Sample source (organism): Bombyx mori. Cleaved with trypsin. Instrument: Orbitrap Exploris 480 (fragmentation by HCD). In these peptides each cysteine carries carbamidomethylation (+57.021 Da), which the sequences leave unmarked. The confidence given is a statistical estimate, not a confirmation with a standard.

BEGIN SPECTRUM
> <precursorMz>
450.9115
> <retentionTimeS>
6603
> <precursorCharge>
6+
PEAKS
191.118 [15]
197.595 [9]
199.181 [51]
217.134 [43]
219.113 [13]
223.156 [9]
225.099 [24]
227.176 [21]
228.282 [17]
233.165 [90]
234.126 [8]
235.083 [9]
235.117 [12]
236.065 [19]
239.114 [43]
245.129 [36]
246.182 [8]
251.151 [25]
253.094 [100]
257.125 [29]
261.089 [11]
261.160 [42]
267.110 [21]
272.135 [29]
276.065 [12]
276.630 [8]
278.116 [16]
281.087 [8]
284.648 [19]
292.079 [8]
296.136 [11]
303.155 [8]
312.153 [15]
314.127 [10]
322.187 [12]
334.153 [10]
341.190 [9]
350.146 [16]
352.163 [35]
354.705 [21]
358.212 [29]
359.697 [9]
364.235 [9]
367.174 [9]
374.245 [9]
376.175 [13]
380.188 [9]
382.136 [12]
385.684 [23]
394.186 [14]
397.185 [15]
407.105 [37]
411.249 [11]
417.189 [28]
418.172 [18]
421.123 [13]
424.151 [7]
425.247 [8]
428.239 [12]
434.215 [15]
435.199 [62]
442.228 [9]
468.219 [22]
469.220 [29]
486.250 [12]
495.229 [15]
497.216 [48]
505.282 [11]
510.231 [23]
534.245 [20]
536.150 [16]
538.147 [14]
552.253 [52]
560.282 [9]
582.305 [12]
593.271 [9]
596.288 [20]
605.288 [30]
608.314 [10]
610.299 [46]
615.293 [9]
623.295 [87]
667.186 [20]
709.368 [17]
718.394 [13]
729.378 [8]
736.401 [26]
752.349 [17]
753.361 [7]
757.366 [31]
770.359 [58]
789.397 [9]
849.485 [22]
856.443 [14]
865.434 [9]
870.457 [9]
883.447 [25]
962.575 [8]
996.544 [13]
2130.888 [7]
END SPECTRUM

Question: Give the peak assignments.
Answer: 257.125 -> y2+; 394.186 -> y3+; 197.595 -> y3++; 495.229 -> y4+; 552.253 -> y5+; 276.630 -> y5++; 623.295 -> y6+; 312.153 -> y6++; 770.359 -> y7+; 385.684 -> y7++; 883.447 -> y8+; 442.228 -> y8++; 996.544 -> y9+; 352.163 -> b3+; 596.288 -> b5+; 709.368 -> b6+; 856.443 -> b7+; 239.114 -> y2-H2O+; 376.175 -> y3-H2O+; 534.245 -> y5-H2O+; 605.288 -> y6-H2O+; 752.349 -> y7-H2O+; 865.434 -> y8-H2O+; 334.153 -> b3-H2O+; 296.136 -> int GTH; 350.146 -> int DHP; 358.212 -> int PFL; 364.235 -> int ILH; 367.174 -> int AGTH; 374.245 -> int LFL; 382.136 -> int HED; 397.185 -> int GTHT; 497.216 -> int DHPF; 505.282 -> int PFLF; 510.231 -> int HEDK

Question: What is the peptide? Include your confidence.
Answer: VDHPFLFLILHEDKILFAGTHTH
Confidence: 0.99
Other possibilities: -

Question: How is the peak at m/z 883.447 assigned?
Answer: m/z 883.447 is due to y8+, that is, the last 8 residues (LFAGTHTH), charge 1+.

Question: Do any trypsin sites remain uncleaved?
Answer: 1 missed, following K14.